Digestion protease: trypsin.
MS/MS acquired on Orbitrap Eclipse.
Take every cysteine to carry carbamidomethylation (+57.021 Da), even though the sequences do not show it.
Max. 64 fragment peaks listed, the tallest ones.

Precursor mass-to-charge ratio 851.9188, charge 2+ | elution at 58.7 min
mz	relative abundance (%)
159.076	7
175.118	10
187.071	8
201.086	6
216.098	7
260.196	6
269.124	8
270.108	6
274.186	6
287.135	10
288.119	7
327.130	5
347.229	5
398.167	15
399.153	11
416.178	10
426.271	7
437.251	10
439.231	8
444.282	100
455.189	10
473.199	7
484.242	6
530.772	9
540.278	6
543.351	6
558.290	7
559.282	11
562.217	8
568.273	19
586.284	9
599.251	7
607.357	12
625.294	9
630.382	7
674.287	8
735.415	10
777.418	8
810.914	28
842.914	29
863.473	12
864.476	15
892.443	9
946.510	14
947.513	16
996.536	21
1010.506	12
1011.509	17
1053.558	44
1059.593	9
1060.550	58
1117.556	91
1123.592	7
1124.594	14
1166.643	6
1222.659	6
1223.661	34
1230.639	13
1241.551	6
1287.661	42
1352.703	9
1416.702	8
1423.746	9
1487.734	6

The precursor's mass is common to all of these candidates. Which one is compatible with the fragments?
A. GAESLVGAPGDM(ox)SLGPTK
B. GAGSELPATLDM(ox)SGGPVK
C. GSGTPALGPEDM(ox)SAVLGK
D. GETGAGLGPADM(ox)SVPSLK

D (GETGAGLGPADM(ox)SVPSLK). For the b and y ions, the match counts are 0 for A, 0 for B, 0 for C and 17 for D.

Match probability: 99%
Fragment ions:
* 159.076 = a(2)
* 187.071 = b(2)
* 260.196 = y(2)
* 270.108 = b(3)-18
* 288.119 = b(3)
* 327.130 = b(4)-18
* 347.229 = y(3)
* 398.167 = b(5)-18
* 416.178 = b(5)
* 426.271 = y(4)-18
* 444.282 = y(4)
* 455.189 = b(6)-18
* 473.199 = b(6)
* 530.772 = y(10)^2
* 543.351 = y(5)
* 558.290 = a(7)
* 559.282 = y(11)^2
* 568.273 = b(7)-18
* 586.284 = b(7)
* 625.294 = b(8)-18
* 630.382 = y(6)
* 777.418 = y(7)
* 842.914 = prec-18^2
* 892.443 = y(8)
* 996.536 = y(10)-64
* 1053.558 = y(11)-64
* 1117.556 = y(11)
* 1166.643 = y(12)-64
* 1223.661 = y(13)-64
* 1230.639 = y(12)
* 1241.551 = b(14)-18
* 1287.661 = y(13)
Probably co-isolated: QSAEYLM(ox)QQGLYVR (2+, m/z 851.42): y(1) 175.118, b(2) 216.098, y(2) 274.186, b(3) 287.135, y(3) 437.251, y(5) 607.357, y(6) 735.415, y(7) 863.473, y(8) 1010.506, y(9) 1123.592